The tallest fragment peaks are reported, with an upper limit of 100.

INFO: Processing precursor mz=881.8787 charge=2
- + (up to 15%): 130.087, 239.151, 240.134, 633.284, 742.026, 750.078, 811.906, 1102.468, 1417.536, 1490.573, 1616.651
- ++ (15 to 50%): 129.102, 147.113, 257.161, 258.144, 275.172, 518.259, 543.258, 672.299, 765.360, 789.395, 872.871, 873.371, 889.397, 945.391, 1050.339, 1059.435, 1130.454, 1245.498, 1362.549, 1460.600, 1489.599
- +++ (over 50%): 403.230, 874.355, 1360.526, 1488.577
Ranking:
1. GREAEESDANADDGAQK | almost certain, 99%
Mods: none
Calculated mass: 1761.7402 Da
Mass error: +1.5 ppm
Bond coverage: 11 of 16
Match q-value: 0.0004
From protein: Uncharacterized protein (LMXM_36_5100, E9ATU4)
Residues: 637-653
Organism: Leishmania mexicana
Measured neutral mass: 1761.743 Da
Marked peaks: 874.355 -> b8 | 403.230 -> y4 | 1488.577 -> b15 | 1360.526 -> b13 | 1245.498 -> b12 | 258.144 -> y2-NH3 | 873.371 -> precursor-NH3^2 | 672.299 -> b6 | 518.259 -> y5 | 257.161 -> y2-H2O | 147.113 -> y1 | 129.102 -> y1-H2O | 543.258 -> b5 | 275.172 -> y2 | 945.391 -> b9 | 1059.435 -> b10 | 889.397 -> y9 | 872.871 -> precursor-H2O^2 | 1417.536 -> b14 | 130.087 -> y1-NH3 | 1616.651 -> b16 | 633.284 -> y6

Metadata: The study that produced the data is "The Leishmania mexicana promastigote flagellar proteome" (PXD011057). This sample is of Leishmania mexicana MHOM/GT/2001/U1103 origin. Calcium shock and shearing, sucrose gradient centrifugation, 1% octylglucoside soluble/insoluble split; SDS-PAGE lanes cut into eight gel slices, TCEP/iodoacetamide, PNGase F deglycosylation, trypsin digestion, C18 desalting; Ultimate 3000 RSLCnano coupled to Q Exactive Orbitrap. Sample details: run type: fraction series; time: promastigote stage; material: deflagellated cell bodies; extract: detergent-soluble (1% octylglucoside supernatant); fraction: gel slice 3. Proteolysis was carried out with trypsin. Spectra from Q Exactive.